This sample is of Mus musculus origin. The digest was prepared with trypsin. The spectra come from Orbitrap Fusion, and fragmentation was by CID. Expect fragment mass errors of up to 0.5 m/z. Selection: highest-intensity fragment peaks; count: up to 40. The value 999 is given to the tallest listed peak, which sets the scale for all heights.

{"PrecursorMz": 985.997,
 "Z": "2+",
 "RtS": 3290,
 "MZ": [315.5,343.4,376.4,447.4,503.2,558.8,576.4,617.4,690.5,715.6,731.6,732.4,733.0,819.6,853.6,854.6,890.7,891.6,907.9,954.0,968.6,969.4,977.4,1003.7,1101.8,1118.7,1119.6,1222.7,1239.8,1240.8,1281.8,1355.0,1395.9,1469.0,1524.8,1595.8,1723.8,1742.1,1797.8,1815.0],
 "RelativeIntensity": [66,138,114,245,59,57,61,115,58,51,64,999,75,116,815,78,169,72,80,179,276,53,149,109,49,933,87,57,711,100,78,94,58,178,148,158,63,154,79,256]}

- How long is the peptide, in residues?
  13 residues in total.

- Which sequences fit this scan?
  [TMT6plex]-LC[Carbamidomethyl]NDSALDYNEAK[TMT6plex]
Estimated confidence: almost certain, 99%
Other possibilities: none found

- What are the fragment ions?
  * 315.5 = a1
* 343.4 = b1
* 376.4 = y1
* 447.4 = y2
* 576.4 = y3
* 617.4 = b3
* 690.5 = y4
* 715.6 = b4-NH3
* 732.4 = b4
* 819.6 = b5
* 853.6 = y5
* 854.6 = y5 iso1
* 890.7 = b6
* 891.6 = b6 iso1
* 968.6 = y6
* 969.4 = y6 iso1
* 977.4 = p-H2O++
* 1003.7 = b7
* 1101.8 = b8-NH3
* 1118.7 = b8
* 1119.6 = b8 iso1
* 1222.7 = y9-NH3
* 1239.8 = y9
* 1240.8 = y9 iso1
* 1281.8 = b9
* 1395.9 = b10
* 1469.0 = y11
* 1524.8 = b11
* 1595.8 = b12